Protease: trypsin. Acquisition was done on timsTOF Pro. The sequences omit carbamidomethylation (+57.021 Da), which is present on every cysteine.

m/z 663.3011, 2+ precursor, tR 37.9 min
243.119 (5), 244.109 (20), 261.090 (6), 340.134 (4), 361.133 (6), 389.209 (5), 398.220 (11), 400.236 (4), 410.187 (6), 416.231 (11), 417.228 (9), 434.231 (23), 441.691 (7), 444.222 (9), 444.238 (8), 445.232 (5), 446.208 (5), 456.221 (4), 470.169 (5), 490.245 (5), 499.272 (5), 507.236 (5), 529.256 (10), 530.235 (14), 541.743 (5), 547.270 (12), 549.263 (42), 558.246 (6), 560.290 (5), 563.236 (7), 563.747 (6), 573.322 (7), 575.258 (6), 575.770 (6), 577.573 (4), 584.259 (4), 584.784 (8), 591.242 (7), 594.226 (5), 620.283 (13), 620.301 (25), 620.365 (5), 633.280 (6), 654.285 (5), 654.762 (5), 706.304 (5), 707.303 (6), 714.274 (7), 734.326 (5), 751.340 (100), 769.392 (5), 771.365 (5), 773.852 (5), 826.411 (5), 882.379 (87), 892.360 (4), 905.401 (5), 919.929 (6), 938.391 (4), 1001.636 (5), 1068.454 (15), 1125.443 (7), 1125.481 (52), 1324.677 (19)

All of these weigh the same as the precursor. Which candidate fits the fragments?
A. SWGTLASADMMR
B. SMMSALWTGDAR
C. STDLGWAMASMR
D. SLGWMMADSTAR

Answer: D
Counting the matched b and y ions gives 0 for A, 1 for B, 0 for C and 13 for D.

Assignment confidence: very high
Assigned peaks: int(GW) = 244.109, y4-H2O = 416.231, y4 = 434.231, y8++ = 441.691, b4 = 444.222, a5 = 547.270, y5 = 549.263, y10++ = 563.236, b5 = 575.258, y6 = 620.301, parent-H2O++ = 654.285, b6 = 706.304, y7-NH3 = 734.326, y7 = 751.340, y8 = 882.379, b8 = 892.360, y9 = 1068.454, y10 = 1125.481